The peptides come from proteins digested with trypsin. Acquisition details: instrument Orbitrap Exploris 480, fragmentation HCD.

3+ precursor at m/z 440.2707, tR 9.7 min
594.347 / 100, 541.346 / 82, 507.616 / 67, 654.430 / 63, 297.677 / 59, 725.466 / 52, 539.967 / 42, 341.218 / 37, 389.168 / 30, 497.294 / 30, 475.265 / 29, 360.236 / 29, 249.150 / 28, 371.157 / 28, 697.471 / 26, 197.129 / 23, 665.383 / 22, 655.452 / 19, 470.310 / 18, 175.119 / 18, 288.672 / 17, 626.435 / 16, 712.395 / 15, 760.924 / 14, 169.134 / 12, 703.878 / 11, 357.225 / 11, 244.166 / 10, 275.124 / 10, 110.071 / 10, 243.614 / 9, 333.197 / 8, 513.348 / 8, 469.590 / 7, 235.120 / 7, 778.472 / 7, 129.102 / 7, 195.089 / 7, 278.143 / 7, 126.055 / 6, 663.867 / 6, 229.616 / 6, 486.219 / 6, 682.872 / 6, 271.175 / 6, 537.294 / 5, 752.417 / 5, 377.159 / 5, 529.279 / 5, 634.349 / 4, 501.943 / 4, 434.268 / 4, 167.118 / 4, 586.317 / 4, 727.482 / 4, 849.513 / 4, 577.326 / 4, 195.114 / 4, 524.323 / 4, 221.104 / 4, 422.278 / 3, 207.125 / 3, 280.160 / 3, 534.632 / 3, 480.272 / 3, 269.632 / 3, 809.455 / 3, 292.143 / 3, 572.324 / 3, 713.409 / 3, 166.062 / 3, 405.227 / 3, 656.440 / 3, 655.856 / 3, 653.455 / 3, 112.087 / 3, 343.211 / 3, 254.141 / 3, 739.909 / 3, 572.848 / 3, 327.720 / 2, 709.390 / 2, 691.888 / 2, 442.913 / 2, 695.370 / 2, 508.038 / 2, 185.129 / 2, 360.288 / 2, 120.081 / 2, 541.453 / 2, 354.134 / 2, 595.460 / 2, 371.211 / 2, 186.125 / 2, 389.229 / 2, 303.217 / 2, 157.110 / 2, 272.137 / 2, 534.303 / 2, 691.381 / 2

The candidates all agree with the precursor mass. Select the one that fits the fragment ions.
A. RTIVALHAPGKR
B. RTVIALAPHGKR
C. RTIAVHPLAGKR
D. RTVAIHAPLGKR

B fits best. Ion types: b and y; matched: 14 for A, 19 for B, 8 for C and 8 for D.

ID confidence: good, 90%
Peak identities: y5 at 594.347 | b5 at 541.346 | b6 at 654.430 | y5²⁺ at 297.677 | b7 at 725.466 | y4 at 497.294 | y3 at 360.236 | y4²⁺ at 249.150 | a7 at 697.471 | y6 at 665.383 | b4 at 470.310 | y1 at 175.119 | a6 at 626.435 | b3 at 357.225 | imm. H at 110.071 | y6²⁺ at 333.197 | a5 at 513.348 | internal-PH at 235.120 | y7 at 778.472 | internal-HG at 195.089 | b5²⁺ at 271.175 | precursor-H2O³⁺ at 434.268 | y8 at 849.513 | y5-NH3 at 577.326 | b5-NH3 at 524.323 | internal-PH-CO at 207.125 | y4-NH3 at 480.272 | internal-PHG at 292.143 | imm. R-NH3 at 112.087 | y3-NH3 at 343.211 | b11²⁺ at 572.848 | b6²⁺ at 327.720 | internal-IA at 185.129 | internal-GK at 186.125 | y2 at 303.217 | y1-H2O at 157.110